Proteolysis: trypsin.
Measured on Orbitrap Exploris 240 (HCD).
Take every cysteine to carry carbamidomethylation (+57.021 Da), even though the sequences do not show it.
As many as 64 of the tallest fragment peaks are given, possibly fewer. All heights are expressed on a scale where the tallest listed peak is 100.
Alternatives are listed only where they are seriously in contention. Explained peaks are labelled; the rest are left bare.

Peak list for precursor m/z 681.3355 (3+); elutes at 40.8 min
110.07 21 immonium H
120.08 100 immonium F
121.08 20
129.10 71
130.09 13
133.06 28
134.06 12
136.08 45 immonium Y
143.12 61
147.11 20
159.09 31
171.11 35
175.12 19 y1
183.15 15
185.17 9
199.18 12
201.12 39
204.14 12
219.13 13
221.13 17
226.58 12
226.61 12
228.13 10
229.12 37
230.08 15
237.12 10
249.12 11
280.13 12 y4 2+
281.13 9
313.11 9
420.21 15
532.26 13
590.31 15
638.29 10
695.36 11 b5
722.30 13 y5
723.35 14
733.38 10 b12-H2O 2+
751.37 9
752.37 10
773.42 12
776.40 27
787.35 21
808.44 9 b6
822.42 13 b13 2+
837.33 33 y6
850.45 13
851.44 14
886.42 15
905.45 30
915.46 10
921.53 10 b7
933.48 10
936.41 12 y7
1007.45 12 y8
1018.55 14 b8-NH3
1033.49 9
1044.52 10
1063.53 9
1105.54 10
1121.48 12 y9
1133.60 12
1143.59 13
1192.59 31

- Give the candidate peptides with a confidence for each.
  KYFQQLINAVDYCHSR [0.99]

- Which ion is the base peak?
  The ion at m/z 120.08 is immonium F, corresponding to the immonium ion of phenylalanine.

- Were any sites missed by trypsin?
  Missed cleavage count: 1; located after K1.